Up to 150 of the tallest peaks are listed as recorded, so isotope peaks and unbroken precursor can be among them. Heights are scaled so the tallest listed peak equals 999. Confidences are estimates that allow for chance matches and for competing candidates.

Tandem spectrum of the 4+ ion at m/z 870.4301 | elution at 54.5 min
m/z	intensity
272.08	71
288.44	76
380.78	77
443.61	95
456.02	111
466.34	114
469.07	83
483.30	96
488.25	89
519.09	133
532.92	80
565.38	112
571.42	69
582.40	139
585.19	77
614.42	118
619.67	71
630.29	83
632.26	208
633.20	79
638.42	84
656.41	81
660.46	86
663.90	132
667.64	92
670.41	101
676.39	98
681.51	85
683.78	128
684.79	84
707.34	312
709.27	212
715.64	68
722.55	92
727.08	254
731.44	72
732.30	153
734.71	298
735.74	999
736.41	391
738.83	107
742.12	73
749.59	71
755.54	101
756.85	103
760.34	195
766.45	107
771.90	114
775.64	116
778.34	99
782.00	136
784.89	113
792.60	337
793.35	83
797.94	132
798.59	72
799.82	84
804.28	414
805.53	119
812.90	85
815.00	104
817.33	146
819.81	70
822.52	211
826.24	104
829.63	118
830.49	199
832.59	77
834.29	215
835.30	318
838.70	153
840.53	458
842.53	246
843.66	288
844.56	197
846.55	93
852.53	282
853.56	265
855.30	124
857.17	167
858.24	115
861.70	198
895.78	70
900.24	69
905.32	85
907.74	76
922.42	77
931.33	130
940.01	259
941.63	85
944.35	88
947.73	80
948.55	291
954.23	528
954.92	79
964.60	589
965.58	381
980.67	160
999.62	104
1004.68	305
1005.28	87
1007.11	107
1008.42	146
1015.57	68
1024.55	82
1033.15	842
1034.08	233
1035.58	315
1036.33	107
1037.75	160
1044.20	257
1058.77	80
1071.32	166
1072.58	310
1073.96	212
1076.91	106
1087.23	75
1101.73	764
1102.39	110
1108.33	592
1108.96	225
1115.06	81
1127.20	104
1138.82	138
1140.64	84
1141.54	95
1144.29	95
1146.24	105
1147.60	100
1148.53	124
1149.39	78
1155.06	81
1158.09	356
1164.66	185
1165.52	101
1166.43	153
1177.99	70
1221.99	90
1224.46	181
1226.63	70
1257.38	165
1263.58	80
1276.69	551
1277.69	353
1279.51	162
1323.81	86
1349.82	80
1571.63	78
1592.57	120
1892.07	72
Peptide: ITQEVRDYAAEHGLSEESQAVEAGFKEQAER selected as M+1
Est. probability: 70%
Not ruled out: ITQEVRDYAAEHGLSEESQ[Deamidated]AVEAGFKEQAER, probability 10%; none of these, probability 20%
The extra dalton could be deamidation or an isotope peak.
Precursor neutral mass: 3477.691 Da (M+1 peak)
Assignments for the first candidate: y5 632.26; y6 760.34; y6++ 380.78; y7 907.74; y8 964.60; y9 1035.58; y10 1164.66; y11 1263.58; y14++ 775.64; y18++ 1004.68; y19++ 1033.15; y20++ 1101.73; y21++ 1166.43; b5 571.42; b7 842.53; b10 1147.60; b11 1276.69; b12++ 707.34; b13++ 735.74; b14++ 792.60; b19++ 1072.58; b19+++ 715.64; b20++ 1108.33; y5 iso1 633.20; y8 iso1 965.58; y10 iso1 1165.52; b11 iso1 1277.69

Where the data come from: Protease used: trypsin. Measured on Orbitrap Fusion (CID). Expect fragment mass errors of up to 0.5 m/z.